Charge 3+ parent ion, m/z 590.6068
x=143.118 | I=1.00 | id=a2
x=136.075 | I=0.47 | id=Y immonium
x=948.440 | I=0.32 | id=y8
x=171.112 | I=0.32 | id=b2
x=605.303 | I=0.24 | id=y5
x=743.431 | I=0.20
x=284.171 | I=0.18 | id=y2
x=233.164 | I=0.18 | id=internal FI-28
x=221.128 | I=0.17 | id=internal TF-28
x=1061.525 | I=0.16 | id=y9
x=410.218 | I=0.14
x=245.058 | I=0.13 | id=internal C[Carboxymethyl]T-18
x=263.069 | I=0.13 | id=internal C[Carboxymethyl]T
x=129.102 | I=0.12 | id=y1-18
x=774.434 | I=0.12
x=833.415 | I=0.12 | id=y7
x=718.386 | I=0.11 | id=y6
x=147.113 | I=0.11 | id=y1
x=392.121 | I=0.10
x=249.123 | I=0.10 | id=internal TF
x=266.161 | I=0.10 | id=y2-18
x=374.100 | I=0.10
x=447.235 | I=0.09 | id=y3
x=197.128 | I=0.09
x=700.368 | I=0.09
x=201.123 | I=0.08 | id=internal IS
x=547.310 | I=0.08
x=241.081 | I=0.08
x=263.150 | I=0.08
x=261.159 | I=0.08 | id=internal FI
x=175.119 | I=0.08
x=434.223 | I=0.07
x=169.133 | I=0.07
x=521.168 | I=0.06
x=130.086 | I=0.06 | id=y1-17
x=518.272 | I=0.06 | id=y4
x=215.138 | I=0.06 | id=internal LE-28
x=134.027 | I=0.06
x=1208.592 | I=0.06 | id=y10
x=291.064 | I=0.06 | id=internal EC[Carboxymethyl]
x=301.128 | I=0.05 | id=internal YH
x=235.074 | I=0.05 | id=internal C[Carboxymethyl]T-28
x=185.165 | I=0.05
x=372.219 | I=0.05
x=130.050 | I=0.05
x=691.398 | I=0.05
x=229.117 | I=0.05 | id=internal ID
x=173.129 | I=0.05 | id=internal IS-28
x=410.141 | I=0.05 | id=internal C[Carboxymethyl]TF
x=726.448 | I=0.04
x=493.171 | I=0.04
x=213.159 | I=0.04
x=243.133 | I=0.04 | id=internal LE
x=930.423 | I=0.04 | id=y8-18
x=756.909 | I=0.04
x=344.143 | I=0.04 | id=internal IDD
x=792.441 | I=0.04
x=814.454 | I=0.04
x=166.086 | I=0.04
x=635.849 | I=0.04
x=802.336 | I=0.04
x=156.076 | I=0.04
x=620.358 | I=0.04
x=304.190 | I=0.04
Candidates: {"GLEC[Carboxymethyl]TFIDDISAYHK": "99%"}
PTMs: carboxymethylation on C4
Theoretical neutral mass: 1768.7978 Da
Backbone bonds with an ion: 11 of 14
Measured neutral mass: 1768.799 Da
Cleavage: one end was not made by the enzyme
Order taken from the database: G1-L2, E3-T5

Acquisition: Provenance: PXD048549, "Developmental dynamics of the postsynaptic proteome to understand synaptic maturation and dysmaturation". The study's record names Callithrix jacchus and Mus musculus. The sample was digested using trypsin. Spectra were recorded on Q Exactive HF-X using HCD fragmentation.